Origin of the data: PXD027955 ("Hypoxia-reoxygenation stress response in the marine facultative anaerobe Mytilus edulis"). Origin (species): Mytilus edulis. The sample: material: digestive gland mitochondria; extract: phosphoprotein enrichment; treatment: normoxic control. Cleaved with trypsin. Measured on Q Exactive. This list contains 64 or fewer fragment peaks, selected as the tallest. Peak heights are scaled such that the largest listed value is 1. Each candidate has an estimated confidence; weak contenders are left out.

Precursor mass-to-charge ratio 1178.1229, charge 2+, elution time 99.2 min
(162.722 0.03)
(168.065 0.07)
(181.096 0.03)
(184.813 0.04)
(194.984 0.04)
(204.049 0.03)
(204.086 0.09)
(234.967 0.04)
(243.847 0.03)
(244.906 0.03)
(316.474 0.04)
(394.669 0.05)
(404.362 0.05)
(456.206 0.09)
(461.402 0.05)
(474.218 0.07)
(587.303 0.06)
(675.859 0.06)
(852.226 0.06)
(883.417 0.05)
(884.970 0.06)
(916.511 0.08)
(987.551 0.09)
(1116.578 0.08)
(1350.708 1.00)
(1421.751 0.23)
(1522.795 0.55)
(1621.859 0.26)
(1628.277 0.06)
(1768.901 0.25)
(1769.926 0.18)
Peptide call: ISGDTIFVTAPHEATSGIIGVNR
Match confidence: very likely, 90%
Lower-ranked matches: none close
Modifications: none
Share of listed intensity explained: 66%
Bonds covered: 8 of 22
Observed mass: 2354.231 Da
Explained peaks: 456.206 -> b5-H2O, 474.218 -> b5, 587.303 -> b6, 675.859 -> y13²⁺, 884.970 -> y17²⁺, 916.511 -> y9, 987.551 -> y10, 1350.708 -> y13, 1421.751 -> y14, 1522.795 -> y15, 1621.859 -> y16